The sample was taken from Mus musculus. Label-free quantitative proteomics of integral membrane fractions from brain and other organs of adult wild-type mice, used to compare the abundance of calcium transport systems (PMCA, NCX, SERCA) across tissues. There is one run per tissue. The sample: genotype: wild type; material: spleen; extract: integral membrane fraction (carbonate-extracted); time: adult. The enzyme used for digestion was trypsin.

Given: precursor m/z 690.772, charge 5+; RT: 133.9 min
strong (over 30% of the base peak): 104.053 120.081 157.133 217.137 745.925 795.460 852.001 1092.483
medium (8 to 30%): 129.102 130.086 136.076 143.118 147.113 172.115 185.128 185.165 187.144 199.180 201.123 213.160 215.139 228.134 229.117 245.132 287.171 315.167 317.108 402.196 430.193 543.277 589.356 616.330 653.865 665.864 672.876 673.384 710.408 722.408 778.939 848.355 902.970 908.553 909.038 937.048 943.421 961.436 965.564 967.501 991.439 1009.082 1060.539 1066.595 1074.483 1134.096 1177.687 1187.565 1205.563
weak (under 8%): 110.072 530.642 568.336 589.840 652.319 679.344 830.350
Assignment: MLEGPHYYTILDSGGIIVAIEHSNRPINVIK [secure]
PTMs: none; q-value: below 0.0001; From protein: Sortilin (Sort1, Q6PHU5); Residues: 516-546; Measured neutral mass: 3448.824 Da; Residues the ladder does not order: M1-L2, E3-Y8, G15-I16, H22-I30
Fragment matches:
mz,ion
104.053,immonium M
110.072,immonium H
129.102,y1-H2O
130.086,y1-NH3
136.076,immonium Y
147.113,y1
157.133,internal AI-CO
185.128,internal AI
185.165,internal IV-CO
187.144,internal TI-CO
201.123,internal LD-CO
213.160,internal IV
215.139,internal TI
217.137,a2
228.134,internal IN
229.117,internal LD
245.132,b2
315.167,internal SGGI
317.108,internal DSGG
530.642,y14+++
568.336,y15+++
653.865,y11++
710.408,y12++
745.925,y13++
795.460,y14++
852.001,y15++
937.048,y17++
965.564,y18++
991.439,b8
1009.082,y19++
1066.595,y20++
1092.483,b9
1177.687,y10
1187.565,b10-H2O
1205.563,b10